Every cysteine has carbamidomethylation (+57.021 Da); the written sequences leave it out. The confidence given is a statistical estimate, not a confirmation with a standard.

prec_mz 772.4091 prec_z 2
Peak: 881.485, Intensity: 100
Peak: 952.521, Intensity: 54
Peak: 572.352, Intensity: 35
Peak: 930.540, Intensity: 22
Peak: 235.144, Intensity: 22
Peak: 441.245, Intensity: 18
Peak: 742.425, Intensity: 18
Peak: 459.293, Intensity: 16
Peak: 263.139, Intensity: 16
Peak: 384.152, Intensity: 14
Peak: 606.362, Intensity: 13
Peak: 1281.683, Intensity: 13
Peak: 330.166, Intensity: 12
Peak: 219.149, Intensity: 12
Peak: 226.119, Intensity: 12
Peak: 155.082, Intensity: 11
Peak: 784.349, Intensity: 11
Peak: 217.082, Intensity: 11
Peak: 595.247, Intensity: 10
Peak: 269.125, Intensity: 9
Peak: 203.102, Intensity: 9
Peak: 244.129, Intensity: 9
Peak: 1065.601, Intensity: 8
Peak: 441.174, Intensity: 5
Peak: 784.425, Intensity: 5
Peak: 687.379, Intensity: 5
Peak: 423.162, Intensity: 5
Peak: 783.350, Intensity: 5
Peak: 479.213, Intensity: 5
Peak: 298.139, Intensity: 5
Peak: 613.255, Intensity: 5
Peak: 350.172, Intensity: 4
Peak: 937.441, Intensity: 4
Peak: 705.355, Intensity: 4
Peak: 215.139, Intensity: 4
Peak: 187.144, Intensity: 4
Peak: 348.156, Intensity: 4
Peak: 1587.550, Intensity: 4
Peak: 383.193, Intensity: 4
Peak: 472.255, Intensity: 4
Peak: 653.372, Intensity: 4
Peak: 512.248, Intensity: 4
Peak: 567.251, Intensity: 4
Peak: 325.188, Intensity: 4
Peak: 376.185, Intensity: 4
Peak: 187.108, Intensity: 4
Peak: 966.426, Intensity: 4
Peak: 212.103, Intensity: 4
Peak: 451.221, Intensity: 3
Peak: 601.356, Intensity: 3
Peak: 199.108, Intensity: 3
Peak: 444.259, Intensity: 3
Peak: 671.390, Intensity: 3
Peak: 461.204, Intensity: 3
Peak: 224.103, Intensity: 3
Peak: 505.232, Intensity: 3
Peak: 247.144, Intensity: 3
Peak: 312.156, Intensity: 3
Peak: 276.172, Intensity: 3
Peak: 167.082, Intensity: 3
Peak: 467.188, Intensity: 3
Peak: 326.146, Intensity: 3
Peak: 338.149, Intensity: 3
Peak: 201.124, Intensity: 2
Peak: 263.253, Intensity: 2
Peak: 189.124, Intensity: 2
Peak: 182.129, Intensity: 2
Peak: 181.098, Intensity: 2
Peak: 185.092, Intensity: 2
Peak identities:
189.124: y2
572.352: y6
687.379: y7
784.425: y8
881.485: y9
441.245: y9++
952.521: y10
1065.601: y11
1281.683: y13
263.139: b2
350.172: b3
479.213: b4
461.204: b4-H2O
235.144: a2
451.221: a4
187.108: internal VS
217.082: internal SE
312.156: internal PDV
330.166: internal SEI
Assignment: YVSEIAPPDVRGALG 0.99
Modified residues: none; Share of listed intensity explained: 52%; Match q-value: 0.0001; Protein's organism: Mus musculus

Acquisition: Digestion enzyme: none used. Spectra from Q Exactive.